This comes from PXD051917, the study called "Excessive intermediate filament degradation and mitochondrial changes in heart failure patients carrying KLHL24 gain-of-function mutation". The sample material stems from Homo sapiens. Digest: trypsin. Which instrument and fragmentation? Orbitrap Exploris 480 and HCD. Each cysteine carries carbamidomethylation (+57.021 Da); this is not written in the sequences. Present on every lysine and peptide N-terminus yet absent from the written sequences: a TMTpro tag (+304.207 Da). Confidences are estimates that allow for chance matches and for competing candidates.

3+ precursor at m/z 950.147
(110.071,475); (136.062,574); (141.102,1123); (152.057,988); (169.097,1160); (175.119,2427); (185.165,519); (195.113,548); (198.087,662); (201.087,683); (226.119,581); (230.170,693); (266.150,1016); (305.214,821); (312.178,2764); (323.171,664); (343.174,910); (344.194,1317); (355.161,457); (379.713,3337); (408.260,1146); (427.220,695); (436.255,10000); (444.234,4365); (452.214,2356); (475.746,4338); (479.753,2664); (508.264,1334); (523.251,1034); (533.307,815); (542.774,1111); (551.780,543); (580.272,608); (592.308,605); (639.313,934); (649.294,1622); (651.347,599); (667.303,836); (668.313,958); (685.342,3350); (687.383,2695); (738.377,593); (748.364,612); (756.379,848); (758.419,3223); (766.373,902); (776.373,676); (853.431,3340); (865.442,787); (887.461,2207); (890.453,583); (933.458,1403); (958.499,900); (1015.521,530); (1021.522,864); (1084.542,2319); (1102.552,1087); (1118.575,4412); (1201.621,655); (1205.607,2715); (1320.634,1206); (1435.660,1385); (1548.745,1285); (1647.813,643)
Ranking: {"MPPGAEAGSVVLDDSPAPPAPFEHR": "99%"}
Bond coverage: 21 of 24
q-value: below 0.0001
Protein: Myosin light chain kinase 3 (MYLK3, Q32MK0)
Residues: 476-500
Order taken from the database: P3-G4, P21-E23
Fragment matches:
110.071 → imm H
141.102 → int. PA-CO
169.097 → int. PA
175.119 → y1
195.113 → int. PP
201.087 → int. AE
226.119 → int. PGA
266.150 → int. PAP
305.214 → whole tag
312.178 → y2
323.171 → int. PPGA
343.174 → y5++
355.161 → int. PGAE
408.260 → a1
427.220 → y7++
436.255 → b1
452.214 → int. PPGAE
475.746 → y8++
523.251 → int. PPGAEA
533.307 → b2
639.313 → int. PPAPFE
668.313 → y5-NH3
685.342 → y5
687.383 → b4
756.379 → y6
758.419 → b5
853.431 → y7
887.461 → b6
933.458 → y8-NH3
958.499 → b7
1015.521 → b8
1021.522 → y9
1084.542 → b9-H2O
1102.552 → b9
1118.575 → y10
1201.621 → b10
1205.607 → y11
1320.634 → y12
1435.660 → y13
1548.745 → y14
1647.813 → y15